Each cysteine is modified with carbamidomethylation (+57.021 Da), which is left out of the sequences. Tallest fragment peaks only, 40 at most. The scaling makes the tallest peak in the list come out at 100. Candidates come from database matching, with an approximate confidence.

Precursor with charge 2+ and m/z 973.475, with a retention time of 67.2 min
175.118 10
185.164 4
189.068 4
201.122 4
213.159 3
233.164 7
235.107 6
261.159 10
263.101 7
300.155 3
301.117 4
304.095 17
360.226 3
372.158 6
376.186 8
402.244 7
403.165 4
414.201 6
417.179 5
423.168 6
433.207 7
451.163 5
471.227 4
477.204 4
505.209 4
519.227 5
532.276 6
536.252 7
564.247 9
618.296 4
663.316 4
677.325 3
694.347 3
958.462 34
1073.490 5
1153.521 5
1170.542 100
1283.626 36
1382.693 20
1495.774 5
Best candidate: GMDFLVIPDTYYENLR (confident)
Formula: C89H132N20O27S; Intensity explained: 83%; Cleavages seen: 11 of 15; Order not fixed by the main ion series: G1-M2, T10-Y11, Y12-E13, N14-L15
What each peak is:
- 175.118: y1
- 185.164: int LV-28
- 189.068: b2
- 213.159: int LV
- 233.164: int FL-28
- 235.107: int DF-28
- 261.159: int FL
- 263.101: int DF
- 304.095: b3
- 360.226: int FLV
- 376.186: int DFL
- 402.244: y3
- 423.168: a4
- 451.163: b4
- 536.252: a5
- 564.247: b5
- 663.316: b6
- 677.325: y5-17
- 694.347: y5
- 958.462: y7
- 1073.490: y8
- 1153.521: y9-17
- 1170.542: y9
- 1283.626: y10
- 1382.693: y11
- 1495.774: y12

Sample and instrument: Experimental condition: organism: Meandrina meandrites; material: coral nubbin (tissue with skeleton). Protease used: trypsin. The mass spectrometer used for acquisition was Orbitrap Fusion Lumos.